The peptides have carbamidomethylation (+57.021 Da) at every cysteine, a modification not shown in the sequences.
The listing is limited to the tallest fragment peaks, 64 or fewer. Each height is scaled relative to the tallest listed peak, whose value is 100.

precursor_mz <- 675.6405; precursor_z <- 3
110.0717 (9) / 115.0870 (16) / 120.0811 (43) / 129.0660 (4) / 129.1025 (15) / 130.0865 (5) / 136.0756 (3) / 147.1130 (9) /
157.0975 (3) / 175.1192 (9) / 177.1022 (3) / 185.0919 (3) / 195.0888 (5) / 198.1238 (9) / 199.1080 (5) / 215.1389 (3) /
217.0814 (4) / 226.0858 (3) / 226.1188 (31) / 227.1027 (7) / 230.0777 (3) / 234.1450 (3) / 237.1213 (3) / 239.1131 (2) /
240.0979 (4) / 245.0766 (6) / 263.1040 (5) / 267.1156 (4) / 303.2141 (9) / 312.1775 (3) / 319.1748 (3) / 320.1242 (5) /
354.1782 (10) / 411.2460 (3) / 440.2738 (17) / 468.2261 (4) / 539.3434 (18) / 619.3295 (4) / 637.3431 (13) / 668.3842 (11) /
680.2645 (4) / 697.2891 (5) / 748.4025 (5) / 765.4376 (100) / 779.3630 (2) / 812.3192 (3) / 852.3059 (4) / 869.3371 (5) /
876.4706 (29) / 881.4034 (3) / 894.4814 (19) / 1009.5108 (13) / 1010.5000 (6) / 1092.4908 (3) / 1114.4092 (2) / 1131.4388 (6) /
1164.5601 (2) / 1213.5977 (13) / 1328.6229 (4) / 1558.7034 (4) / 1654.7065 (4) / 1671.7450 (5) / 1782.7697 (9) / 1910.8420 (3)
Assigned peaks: y1 +K (147.1130), y2 +R (303.2141), y3 +H (440.2738), y4 +V (539.3434), y5 +E (668.3842), y6 +P (765.4376), y7 +E (894.4814), y8 +D (1009.5108), y10 +GF (1213.5977), y11 +D (1328.6229), y15 (1671.7450), b2 +PQ (226.1188), b3 +Q (354.1782), b4 +N (468.2261), b7 +GGD (697.2891), b8 +D (812.3192), b9 +G (869.3371), b11 +FD (1131.4388), y1-H2O (129.1025), y1-NH3 (130.0865), y6-NH3 (748.4025), y7-H2O (876.4706), y15-NH3 (1654.7065), y16-NH3 (1782.7697), y17-NH3 (1910.8420), b7-NH3 (680.2645), b9-NH3 (852.3059), b11-NH3 (1114.4092), a2 (198.1238), EP-CO internal (199.1080), DE-CO internal (217.0814), EP internal (227.1027), GGD internal (230.0777), DE internal (245.0766), FD internal (263.1040), DGF internal (320.1242), PEVHR internal (619.3295), immonium H (110.0717), immonium F (120.0811)
Potential peptides:
1) PQQNGGDDGFDEPEVHRK	99%
Modified residues: none
Elemental formula: C84H125N27O32
Theoretical neutral mass: 2023.8984 Da
Matched intensity: 81%
Backbone bonds with an ion: 14 of 17
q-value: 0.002
Observed mass: 2023.900 Da
Order taken from the database: P1-Q2, G5-D7

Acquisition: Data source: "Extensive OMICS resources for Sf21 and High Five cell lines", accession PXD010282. Species listed for the study: Spodoptera frugiperda and Trichoplusia ni. Proteolysis: trypsin. Note that fragments of known charge are reported as if singly charged.